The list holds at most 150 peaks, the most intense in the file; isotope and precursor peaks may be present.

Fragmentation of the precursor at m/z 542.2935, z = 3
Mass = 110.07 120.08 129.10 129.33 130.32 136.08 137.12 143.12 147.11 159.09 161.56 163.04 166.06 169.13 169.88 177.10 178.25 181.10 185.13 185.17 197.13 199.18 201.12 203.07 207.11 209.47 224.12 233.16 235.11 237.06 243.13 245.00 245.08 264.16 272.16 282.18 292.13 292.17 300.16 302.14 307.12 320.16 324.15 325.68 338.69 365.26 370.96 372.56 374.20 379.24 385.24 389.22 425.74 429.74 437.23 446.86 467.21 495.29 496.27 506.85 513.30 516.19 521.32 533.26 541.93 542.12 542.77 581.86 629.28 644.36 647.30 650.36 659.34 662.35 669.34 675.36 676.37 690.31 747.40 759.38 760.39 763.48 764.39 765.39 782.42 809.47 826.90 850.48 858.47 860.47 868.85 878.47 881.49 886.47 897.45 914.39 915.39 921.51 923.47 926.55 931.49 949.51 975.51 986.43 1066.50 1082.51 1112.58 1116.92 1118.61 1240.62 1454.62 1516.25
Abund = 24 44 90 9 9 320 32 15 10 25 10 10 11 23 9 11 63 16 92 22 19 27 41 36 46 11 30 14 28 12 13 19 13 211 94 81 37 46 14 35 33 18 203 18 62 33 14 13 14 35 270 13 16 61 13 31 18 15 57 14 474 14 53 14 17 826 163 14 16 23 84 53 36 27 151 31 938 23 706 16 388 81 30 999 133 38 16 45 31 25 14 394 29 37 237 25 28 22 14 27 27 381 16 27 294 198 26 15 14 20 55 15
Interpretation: K[+8.0142]LEAAEDIAYQLSR[+10.0083]
Estimated confidence: very high
Formula: C58[13C]12H115N13[15N]6O24
Precursor mass error: -0.0 ppm
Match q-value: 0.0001
Protein: Prohibitin 1 (PHB1, P35232)
Taxon: Homo sapiens
Peak labels: 765.39 b7, 676.37 y5, 747.40 y6, 513.30 y4, 878.47 b8, 949.51 b9, 136.08 Y immonium, 385.24 y3, 272.16 y2, 185.13 y1, 338.69 y5++, 496.27 y4-NH3, 650.36 b6, 521.32 b5, 207.11 internal AY-CO, 850.48 a8, 201.12 internal LS, 292.13 internal YQ, 659.34 y5-NH3, 379.24 b3, 235.11 internal AY, 931.49 b9-H2O, 1112.58 b10, 921.51 a9, 1240.62 b11, 325.68 b6++, 975.51 y8, 495.29 y4-H2O, 300.16 internal DIA, 374.20 y6++, 243.13 internal LE, 245.08 internal ED

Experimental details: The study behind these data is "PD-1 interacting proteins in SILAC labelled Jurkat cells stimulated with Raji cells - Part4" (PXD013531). Sample origin: Homo sapiens. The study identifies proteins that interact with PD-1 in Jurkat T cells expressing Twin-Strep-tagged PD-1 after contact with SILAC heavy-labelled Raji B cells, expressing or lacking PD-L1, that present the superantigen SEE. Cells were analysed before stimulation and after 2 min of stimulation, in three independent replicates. Proteins were subjected to digestion with trypsin. The measurements were made on Orbitrap Fusion Lumos. Fragments with a clear isotope pattern were recalculated as singly charged ions.